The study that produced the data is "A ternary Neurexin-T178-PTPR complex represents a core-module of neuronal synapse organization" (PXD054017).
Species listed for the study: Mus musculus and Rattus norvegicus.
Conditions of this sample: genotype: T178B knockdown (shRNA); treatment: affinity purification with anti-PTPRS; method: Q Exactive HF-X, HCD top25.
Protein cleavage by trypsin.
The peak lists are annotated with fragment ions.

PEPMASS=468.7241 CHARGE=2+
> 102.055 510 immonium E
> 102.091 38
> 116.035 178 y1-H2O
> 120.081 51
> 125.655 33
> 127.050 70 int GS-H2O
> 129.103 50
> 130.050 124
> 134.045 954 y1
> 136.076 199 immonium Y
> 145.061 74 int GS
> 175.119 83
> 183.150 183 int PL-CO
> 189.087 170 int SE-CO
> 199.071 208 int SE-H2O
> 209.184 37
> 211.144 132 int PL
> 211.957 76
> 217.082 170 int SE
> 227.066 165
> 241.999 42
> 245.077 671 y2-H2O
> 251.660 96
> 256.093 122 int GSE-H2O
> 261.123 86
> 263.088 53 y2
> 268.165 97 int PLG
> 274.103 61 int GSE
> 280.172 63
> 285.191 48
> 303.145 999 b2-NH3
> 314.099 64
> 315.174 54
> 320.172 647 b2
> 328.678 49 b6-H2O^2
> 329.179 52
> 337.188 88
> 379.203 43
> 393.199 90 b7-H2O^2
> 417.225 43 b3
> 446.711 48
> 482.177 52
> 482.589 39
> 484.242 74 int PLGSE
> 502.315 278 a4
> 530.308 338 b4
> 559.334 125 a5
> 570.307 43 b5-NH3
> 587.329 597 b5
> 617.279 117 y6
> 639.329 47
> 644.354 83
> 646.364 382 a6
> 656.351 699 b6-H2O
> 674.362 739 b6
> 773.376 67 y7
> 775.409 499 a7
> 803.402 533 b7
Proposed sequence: YRPLGSED
Match confidence: 0.99
Modifications: none
Chemical formula: C40H61N11O15
Monoisotopic mass: 935.4349 Da
Precursor error: -1.3 ppm
Observed mass: 935.434 Da
Order not fixed by the main ion series: none